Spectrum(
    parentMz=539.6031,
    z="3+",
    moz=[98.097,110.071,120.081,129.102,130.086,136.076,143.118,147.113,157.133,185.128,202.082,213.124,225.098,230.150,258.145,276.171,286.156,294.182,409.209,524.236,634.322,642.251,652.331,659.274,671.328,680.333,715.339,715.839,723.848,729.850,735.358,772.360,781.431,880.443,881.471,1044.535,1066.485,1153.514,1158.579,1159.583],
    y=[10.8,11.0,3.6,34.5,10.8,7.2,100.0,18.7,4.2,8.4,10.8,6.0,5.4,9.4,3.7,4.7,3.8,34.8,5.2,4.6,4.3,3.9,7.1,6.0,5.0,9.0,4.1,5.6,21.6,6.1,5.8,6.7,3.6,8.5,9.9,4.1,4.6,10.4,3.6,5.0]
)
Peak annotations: no assignments
Candidates: unassigned
Observed mass: 1615.787 Da

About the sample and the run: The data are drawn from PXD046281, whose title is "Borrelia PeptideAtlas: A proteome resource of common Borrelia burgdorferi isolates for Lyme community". The biological source of the sample is Borreliella burgdorferi. The sample: run type: fraction series; strain: B31-5A4; extract: total proteome, high pH reversed-phase fractionation; fraction: fraction 12.